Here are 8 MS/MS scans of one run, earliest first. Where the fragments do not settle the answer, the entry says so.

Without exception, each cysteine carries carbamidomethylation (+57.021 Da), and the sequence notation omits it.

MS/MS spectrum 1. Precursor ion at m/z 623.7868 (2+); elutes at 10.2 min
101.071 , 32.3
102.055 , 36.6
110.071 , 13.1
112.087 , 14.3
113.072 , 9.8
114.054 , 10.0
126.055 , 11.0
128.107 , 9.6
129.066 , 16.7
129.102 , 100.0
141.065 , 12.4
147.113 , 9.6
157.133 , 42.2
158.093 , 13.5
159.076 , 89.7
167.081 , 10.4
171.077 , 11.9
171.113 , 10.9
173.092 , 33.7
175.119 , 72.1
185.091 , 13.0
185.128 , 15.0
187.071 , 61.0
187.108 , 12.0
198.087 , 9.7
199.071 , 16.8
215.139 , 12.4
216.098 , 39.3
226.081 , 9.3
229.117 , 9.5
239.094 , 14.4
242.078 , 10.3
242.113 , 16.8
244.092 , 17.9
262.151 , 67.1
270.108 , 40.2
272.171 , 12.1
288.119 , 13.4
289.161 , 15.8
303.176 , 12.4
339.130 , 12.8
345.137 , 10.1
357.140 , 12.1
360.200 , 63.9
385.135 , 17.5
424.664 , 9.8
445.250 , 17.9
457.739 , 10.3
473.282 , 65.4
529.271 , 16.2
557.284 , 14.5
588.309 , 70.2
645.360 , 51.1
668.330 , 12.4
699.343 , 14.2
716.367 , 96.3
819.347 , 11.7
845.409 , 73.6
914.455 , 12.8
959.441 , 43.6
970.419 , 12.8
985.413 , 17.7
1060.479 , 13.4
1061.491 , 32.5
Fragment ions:
y(1): 175.12
y(2): 289.16
y(3): 360.20
y(4): 473.28
y(5): 588.31
y(6): 716.37
y(7): 845.41
b(2): 187.07
b(3): 288.12
y(1)-NH3: 158.09
y(6)-NH3: 699.34
b(3)-H2O: 270.11
b(4)-NH3: 385.14
a(2): 159.08
LA-CO internal: 157.13
AT internal: 173.09
LA internal: 185.13
TN-H2O internal: 198.09
TN internal: 216.10
NE-H2O internal: 226.08
DL internal: 229.12
NE internal: 244.09
TNE internal: 345.14
imm Q: 101.07
imm E: 102.06
imm R-NH3: 112.09
Peptide candidates:
1. N(deam)ATNEQDLANR (99%)
Modifications: deamidation on N1; Precursor neutral mass: 1245.559 Da

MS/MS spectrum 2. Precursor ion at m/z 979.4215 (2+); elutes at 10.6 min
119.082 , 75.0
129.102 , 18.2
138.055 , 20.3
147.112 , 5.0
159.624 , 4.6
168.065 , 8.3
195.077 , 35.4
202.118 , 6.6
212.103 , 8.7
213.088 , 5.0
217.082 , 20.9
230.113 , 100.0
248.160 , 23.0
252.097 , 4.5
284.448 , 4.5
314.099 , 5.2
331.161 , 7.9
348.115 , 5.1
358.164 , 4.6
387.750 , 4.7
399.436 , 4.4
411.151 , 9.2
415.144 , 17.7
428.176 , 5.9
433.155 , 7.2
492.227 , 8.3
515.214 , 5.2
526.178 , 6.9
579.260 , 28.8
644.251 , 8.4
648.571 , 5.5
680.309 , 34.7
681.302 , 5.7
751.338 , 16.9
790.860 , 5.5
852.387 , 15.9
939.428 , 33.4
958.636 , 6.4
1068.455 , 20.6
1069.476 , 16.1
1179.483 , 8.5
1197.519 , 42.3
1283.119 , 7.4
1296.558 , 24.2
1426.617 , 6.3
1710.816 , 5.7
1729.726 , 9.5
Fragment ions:
y(1): 147.11
y(2): 248.16
y(4): 492.23
y(5): 579.26
y(6): 680.31
y(7): 751.34
y(8): 852.39
y(9): 939.43
y(10): 1068.46
y(11): 1197.52
y(12): 1296.56
b(2): 230.11
b(3): 331.16
y(1)-H2O: 129.10
y(11)-H2O: 1179.48
b(2)-H2O: 212.10
b(2)-NH3: 213.09
b(4)-H2O: 428.18
b(5)-H2O: 515.21
b(6)-H2O: 644.25
a(2): 202.12
TD internal: 217.08
TDSE internal: 433.16
Peptide candidates:
1. TQTDSEVQ(deam)ESTATSDETK (99%)
Modifications: deamidation on Q8; Precursor neutral mass: 1956.828 Da

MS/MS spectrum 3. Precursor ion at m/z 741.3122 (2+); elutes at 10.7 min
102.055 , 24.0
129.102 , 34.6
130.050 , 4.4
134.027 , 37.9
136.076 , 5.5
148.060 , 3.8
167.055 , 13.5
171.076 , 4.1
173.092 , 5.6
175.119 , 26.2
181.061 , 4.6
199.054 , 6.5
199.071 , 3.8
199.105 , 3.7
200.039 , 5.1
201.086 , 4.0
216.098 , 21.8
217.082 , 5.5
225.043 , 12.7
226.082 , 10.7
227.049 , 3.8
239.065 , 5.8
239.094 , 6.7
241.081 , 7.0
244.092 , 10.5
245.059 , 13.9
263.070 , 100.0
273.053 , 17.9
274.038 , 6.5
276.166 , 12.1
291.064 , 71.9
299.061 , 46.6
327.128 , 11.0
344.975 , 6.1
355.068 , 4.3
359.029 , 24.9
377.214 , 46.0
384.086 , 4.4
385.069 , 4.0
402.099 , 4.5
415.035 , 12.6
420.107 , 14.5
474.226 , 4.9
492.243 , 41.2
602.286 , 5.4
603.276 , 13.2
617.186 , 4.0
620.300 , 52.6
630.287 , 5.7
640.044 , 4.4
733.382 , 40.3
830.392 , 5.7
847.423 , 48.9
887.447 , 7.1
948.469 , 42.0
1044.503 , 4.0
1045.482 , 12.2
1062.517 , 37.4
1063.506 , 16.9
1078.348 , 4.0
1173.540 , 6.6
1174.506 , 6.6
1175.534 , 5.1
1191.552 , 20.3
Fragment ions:
y(1): 175.12
y(2): 276.17
y(3): 377.21
y(4): 492.24
y(5): 620.30
y(6): 733.38
y(7): 847.42
y(8): 948.47
y(9): 1062.52
y(10): 1191.55
y(4)-H2O: 474.23
y(5)-H2O: 602.29
y(5)-NH3: 603.28
y(7)-NH3: 830.39
y(9)-H2O: 1044.50
y(9)-NH3: 1045.48
y(10)-H2O: 1173.54
b(5)-NH3: 617.19
imm E: 102.06
Peptide candidates:
1. CEENTNLQDTTR at M+1 (70%)
2. CEEN(deam)TNLQDTTR (20%)
Deamidation and a 13C precursor both add about 1 Da.
Precursor neutral mass: 1480.610 Da (M+1 peak)

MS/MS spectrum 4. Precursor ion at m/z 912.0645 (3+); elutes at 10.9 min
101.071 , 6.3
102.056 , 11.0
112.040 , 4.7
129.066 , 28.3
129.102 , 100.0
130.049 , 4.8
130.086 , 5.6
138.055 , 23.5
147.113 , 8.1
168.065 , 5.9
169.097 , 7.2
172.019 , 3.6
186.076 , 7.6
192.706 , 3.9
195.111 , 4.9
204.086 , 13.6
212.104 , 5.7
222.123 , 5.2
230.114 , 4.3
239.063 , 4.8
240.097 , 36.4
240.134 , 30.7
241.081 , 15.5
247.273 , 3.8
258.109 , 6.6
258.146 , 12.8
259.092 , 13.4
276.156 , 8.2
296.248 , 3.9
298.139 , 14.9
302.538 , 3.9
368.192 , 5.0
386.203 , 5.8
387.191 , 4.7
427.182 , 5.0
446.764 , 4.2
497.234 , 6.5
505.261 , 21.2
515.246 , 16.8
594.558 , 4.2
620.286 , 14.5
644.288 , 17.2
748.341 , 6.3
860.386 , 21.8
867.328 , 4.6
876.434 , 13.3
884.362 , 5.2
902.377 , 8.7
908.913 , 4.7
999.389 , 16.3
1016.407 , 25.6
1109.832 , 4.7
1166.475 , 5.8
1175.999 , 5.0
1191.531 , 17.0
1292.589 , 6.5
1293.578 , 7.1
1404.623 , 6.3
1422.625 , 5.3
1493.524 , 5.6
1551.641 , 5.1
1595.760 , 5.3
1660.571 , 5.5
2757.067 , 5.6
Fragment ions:
y(1): 147.11
y(2): 276.16
y(4): 505.26
y(5): 620.29
y(6): 748.34
y(7): 876.43
y(10): 1191.53
y(11): 1292.59
b(4): 515.25
b(5): 644.29
b(7): 902.38
b(8): 1016.41
y(1)-H2O: 129.10
y(1)-NH3: 130.09
y(2)-H2O: 258.15
y(3)-H2O: 386.20
y(3)-NH3: 387.19
y(12)-NH3: 1404.62
y(22)-H2O++: 1293.58
b(4)-H2O: 497.23
b(7)-H2O: 884.36
b(8)-NH3: 999.39
PAE internal: 298.14
PAEE internal: 427.18
imm Q: 101.07
imm E: 102.06
Peptide candidates:
1. (carb)-SQKQEEENPAEETGEEKQDTQEK (90%)
Modifications: carbamylation on the N-terminus; Precursor neutral mass: 2733.172 Da

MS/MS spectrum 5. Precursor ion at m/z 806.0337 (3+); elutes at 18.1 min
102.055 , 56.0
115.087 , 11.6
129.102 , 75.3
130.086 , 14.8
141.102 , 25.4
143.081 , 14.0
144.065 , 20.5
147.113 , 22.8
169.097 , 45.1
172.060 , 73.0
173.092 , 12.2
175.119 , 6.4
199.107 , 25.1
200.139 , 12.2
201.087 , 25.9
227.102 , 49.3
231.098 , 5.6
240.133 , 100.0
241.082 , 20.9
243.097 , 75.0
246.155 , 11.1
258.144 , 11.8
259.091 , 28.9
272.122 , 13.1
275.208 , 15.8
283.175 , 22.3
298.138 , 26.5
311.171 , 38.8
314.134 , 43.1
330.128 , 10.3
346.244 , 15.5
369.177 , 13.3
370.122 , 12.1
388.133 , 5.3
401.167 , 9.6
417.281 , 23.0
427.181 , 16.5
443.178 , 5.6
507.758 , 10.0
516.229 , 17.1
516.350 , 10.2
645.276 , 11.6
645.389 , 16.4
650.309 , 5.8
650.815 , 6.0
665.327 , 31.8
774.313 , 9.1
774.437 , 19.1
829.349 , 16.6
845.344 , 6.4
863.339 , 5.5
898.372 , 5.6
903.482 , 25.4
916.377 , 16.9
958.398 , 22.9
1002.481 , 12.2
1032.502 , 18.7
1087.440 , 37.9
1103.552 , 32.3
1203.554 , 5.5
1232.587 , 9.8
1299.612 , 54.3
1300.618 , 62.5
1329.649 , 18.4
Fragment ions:
y(1): 147.11
y(2): 275.21
y(3): 346.24
y(4): 417.28
y(5): 516.35
y(6): 645.39
y(7): 774.44
y(8): 903.48
y(10): 1103.55
y(11): 1232.59
y(12): 1329.65
y(12)++: 665.33
b(1): 172.06
b(2): 243.10
b(3): 314.13
b(4): 443.18
b(7): 829.35
b(8): 958.40
b(9): 1087.44
y(1)-H2O: 129.10
y(1)-NH3: 130.09
y(9)-H2O++: 507.76
a(1): 144.07
AAE internal: 272.12
PEA internal: 298.14
AEE internal: 330.13
EEE-H2O internal: 370.12
EEE internal: 388.13
AAEE internal: 401.17
EPEA internal: 427.18
EEKE internal: 516.23
imm E: 102.06
Peptide candidates:
1. (ac)-EAAEEKEEEPEAEEEEVAAKK (99%)
Modifications: acetylation on the N-terminus; Precursor neutral mass: 2415.079 Da

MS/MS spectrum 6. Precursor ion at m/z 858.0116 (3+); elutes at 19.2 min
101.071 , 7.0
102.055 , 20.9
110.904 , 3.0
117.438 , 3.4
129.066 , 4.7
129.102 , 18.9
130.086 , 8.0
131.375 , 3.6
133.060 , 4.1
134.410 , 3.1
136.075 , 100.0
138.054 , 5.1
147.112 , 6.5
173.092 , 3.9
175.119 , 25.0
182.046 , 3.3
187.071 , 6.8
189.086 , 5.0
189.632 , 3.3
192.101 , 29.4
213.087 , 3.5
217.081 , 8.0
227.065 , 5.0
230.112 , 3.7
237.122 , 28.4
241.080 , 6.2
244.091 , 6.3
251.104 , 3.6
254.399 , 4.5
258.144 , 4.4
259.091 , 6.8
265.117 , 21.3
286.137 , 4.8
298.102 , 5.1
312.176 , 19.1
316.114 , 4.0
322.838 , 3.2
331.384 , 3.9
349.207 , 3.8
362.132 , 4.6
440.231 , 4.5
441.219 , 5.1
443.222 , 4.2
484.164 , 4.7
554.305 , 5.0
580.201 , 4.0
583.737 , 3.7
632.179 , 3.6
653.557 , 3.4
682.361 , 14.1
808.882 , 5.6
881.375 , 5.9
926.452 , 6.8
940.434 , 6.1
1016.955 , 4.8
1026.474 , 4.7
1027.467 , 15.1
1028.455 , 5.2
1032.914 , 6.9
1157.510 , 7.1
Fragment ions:
y(1): 175.12
y(2): 312.18
y(3): 441.22
y(4): 554.31
y(5): 682.36
y(17)++: 1032.91
b(2): 265.12
b(3)-H2O: 362.13
a(2): 237.12
GE internal: 187.07
TD-CO internal: 189.09
TD internal: 217.08
EE-H2O internal: 241.08
DQ internal: 244.09
EE internal: 259.09
GEE-H2O internal: 298.10
GEE internal: 316.11
imm Q: 101.07
imm E: 102.06
imm Y: 136.08
Peptide candidates:
1. YTDQGGEEEEDYESEEQLQ(deam)HR (90%)
Modifications: deamidation on Q19; Precursor neutral mass: 2571.013 Da

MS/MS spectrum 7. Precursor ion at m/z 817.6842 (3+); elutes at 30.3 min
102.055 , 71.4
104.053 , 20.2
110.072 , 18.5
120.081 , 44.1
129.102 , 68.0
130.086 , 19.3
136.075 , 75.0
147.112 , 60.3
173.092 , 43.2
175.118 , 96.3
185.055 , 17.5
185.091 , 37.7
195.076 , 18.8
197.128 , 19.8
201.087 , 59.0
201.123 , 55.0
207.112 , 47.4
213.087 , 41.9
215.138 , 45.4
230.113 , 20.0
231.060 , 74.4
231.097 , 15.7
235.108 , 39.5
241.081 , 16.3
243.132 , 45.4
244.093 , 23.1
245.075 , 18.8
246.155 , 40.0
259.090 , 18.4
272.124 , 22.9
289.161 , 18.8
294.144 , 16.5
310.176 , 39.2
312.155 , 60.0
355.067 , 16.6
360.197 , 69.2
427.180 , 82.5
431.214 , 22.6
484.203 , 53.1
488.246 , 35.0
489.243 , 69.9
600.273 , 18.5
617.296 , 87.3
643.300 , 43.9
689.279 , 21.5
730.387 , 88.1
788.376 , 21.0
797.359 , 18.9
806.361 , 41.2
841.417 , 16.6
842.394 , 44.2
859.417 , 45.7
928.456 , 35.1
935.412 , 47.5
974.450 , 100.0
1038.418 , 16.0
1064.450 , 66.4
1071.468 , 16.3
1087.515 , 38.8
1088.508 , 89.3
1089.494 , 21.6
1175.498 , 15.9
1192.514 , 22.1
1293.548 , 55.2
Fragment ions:
y(1): 175.12
y(2): 246.16
y(3): 360.20
y(4): 489.24
y(5): 617.30
y(6): 730.39
y(7): 859.42
y(8): 974.45
y(9): 1088.51
y(19)++: 1089.49
y(5)-NH3: 600.27
y(7)-H2O: 841.42
y(7)-NH3: 842.39
y(9)-NH3: 1071.47
VGD internal: 272.12
imm E: 102.06
imm M: 104.05
Peptide candidates:
1. (carb)-ETVGDLEAMNEMNDELQENAR (99%)
Modifications: carbamylation on the N-terminus; Precursor neutral mass: 2450.031 Da

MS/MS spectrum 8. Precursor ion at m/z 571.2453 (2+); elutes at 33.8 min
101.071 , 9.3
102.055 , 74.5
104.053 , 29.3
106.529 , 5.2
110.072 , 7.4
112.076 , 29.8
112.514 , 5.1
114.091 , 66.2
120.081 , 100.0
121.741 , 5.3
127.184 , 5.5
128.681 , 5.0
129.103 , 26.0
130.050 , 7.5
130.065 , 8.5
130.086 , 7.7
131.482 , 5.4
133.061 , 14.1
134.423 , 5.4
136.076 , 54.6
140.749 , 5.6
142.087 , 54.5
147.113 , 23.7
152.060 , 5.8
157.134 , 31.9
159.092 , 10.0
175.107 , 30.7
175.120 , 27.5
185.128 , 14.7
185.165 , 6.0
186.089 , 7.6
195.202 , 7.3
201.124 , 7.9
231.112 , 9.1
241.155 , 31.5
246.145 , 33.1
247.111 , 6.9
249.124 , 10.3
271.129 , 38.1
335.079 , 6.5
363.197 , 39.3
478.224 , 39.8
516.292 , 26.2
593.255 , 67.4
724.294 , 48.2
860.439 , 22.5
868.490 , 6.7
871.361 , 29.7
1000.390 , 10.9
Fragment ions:
y(1): 175.12
y(3): 363.20
y(4): 478.22
y(5): 593.26
y(6): 724.29
y(7): 871.36
y(8): 1000.39
b(1): 142.09
b(2): 271.13
a(1): 114.09
imm E: 102.06
imm M: 104.05
imm F: 120.08
Peptide candidates:
1. (ac)-VEFMDDTSR (99%)
Modifications: acetylation on the N-terminus; Precursor neutral mass: 1140.476 Da

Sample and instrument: The sample derives from Homo sapiens. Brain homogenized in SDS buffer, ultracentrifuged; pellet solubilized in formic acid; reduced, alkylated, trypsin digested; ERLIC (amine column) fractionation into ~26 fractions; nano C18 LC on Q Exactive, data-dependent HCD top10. Experimental condition: run type: fraction series; material: post-mortem brain tissue; clinical group: dementia; fraction: ERLIC fraction 18. Enzyme: trypsin. Ion dissociation was performed by HCD.